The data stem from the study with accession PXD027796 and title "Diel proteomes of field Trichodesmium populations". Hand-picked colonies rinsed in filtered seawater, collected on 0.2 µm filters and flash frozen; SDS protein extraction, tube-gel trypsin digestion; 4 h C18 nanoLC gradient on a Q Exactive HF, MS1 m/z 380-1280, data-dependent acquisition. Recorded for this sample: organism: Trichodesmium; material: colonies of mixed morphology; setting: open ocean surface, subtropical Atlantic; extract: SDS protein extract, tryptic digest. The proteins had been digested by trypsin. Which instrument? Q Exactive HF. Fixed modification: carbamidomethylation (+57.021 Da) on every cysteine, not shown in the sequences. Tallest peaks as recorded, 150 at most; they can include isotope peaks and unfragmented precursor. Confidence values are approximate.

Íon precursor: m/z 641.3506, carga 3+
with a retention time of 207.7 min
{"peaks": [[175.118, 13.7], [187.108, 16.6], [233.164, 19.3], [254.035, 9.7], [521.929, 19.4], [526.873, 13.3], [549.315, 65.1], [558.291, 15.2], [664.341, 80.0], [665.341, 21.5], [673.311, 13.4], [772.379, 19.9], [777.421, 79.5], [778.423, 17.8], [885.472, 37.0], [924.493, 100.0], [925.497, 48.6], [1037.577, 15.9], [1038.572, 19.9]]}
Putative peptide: DVSKQDVLLFIDNIFR (confidence 0.99)
Molecular formula: C88H140N22O26
Precursor mass error: -0.5 ppm
Residues whose order the peaks leave open: D1-Q5, N13-F15
Assigned peaks:
924.49 → y7
664.34 → y5
777.42 → y6
549.32 → y4
925.50 → y7 isotope
885.47 → b8
665.34 → y5 isotope
772.38 → b7
1038.57 → y8 isotope
778.42 → y6 isotope
187.11 → a2
1037.58 → y8
558.29 → b5
175.12 → y1
673.31 → b6